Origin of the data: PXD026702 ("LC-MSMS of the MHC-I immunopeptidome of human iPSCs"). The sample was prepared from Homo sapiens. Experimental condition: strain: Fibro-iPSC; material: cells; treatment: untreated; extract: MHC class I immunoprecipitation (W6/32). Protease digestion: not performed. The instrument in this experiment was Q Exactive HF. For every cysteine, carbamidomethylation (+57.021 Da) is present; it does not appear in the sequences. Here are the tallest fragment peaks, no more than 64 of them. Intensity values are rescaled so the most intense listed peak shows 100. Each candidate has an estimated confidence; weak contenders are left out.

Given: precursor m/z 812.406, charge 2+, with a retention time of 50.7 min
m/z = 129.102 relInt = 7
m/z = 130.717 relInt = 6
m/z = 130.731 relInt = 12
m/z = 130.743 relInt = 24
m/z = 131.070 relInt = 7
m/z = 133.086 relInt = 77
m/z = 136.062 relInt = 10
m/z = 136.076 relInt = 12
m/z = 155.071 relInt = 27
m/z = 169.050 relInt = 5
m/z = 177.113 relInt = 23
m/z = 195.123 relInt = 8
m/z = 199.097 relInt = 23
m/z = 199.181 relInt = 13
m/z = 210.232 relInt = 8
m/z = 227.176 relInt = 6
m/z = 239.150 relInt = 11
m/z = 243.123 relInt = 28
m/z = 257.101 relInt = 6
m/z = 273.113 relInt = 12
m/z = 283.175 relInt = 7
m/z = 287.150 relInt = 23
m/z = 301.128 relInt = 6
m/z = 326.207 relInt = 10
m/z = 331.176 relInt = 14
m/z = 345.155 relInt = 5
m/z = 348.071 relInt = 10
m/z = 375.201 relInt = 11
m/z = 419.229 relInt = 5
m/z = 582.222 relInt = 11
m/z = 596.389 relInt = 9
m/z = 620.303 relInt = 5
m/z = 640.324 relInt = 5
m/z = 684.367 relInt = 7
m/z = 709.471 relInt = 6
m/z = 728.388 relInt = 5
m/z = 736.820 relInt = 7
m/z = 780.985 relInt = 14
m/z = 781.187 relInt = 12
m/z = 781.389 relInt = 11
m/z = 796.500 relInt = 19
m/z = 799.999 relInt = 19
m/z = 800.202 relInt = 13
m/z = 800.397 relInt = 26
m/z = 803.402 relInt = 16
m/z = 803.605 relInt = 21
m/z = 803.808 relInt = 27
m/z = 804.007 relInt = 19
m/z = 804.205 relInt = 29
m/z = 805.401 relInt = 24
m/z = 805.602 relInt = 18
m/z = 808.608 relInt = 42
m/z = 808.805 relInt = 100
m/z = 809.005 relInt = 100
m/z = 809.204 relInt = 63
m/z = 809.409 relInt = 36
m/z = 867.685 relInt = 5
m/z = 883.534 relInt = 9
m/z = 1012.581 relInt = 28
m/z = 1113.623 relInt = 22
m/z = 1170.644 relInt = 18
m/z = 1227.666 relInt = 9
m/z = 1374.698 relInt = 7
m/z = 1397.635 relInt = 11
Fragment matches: 199.18 [a2], 227.18 [b2], 596.39 [b5], 709.47 [b6], 796.50 [b7], 803.40 [precursor-H2O(2+)], 883.53 [b8], 1012.58 [b9], 1113.62 [b10], 1170.64 [b11], 1227.67 [b12], 1374.70 [b13], 1397.64 [y14]
Candidate: LINVRLSSETGGM(+15.99)GSS [very likely]
Modifications: oxidation on M13; Molecular formula: C65H114N20O26S; Matched intensity: 15%; Bonds covered: 10 of 15; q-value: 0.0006; Precursor neutral mass: 1622.797 Da